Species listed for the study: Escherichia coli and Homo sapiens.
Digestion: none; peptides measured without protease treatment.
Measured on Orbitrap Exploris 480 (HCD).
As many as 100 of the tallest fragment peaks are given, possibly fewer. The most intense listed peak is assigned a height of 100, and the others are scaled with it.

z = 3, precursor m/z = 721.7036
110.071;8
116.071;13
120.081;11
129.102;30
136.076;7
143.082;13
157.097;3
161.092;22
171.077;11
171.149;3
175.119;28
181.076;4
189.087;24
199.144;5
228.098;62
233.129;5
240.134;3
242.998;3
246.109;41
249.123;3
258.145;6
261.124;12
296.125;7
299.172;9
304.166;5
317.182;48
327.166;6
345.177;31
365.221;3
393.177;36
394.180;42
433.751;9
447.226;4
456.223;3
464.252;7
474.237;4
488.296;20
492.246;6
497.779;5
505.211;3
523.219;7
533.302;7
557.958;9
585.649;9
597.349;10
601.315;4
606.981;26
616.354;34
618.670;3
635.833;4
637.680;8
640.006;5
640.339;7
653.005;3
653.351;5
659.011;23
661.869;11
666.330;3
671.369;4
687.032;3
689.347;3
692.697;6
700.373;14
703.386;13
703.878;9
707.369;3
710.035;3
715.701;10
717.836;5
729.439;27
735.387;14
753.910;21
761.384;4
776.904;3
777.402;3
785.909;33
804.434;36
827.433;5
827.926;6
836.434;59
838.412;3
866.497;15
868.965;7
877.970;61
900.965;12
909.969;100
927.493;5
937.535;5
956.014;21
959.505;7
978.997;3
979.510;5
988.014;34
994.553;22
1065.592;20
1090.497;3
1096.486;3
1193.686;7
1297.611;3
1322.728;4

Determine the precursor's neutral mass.
2162.089 Da, from (m/z − 1.00728) × 3.

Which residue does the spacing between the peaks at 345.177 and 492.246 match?
Peak-to-peak difference 147.069; matches phenylalanine (F), residue mass 147.068.

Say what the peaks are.
175.119 y(1) +R, 488.296 y(5), 616.354 y(6) +Q, 729.439 y(7) +L, 365.221 y(7)^2+, 866.497 y(8) +H, 433.751 y(8)^2+, 937.535 y(9) +A, 994.553 y(10) +G, 497.779 y(10)^2+, 1065.592 y(11) +A, 533.302 y(11)^2+, 1193.686 y(12) +K, 597.349 y(12)^2+, 1322.728 y(13) +E, 661.869 y(13)^2+, 735.387 y(14)^2+ +M[Oxidation], 785.909 y(15)^2+ +T, 836.434 y(16)^2+ +T, 909.969 y(17)^2+ +F, 959.505 y(18)^2+ +V, 640.006 y(18)^3+, 988.014 y(19)^2+ +G, 659.011 y(19)^3+, 692.697 y(20)^3+ +T, 189.087 b(2) +ST, 246.109 b(3) +G, 345.177 b(4) +V, 492.246 b(5) +F, 1297.611 b(13), 717.836 b(14)^2+ +H, 838.412 b(16)^2+ +LQ, 653.351 y(13)-NH3^2+, 703.386 y(14)-CH4SO^2+, 753.910 y(15)-CH4SO^2+, 776.904 y(15)-H2O^2+, 777.402 y(15)-NH3^2+, 804.434 y(16)-CH4SO^2+, 827.433 y(16)-H2O^2+, 827.926 y(16)-NH3^2+, 877.970 y(17)-CH4SO^2+, 900.965 y(17)-H2O^2+, 956.014 y(19)-CH4SO^2+, 171.077 b(2)-H2O, 228.098 b(3)-H2O, 327.166 b(4)-H2O, 474.237 b(5)-H2O, 161.092 a(2), 317.182 a(4), 464.252 a(5), 700.373 precursor-CH4SO^3+, 715.701 precursor-H2O^3+, 129.102 internal GV-CO, 157.097 internal GV, 240.134 internal EK-H2O, 249.123 internal FT, 258.145 internal EK, 299.172 internal LQG, 304.166 internal GVF, 110.071 imm H, 120.081 imm F, 640.339 y(18)^3+ M+1

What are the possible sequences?
STGVFTTM[Oxidation]EKAGAHLQGGAKR (confident, 99%)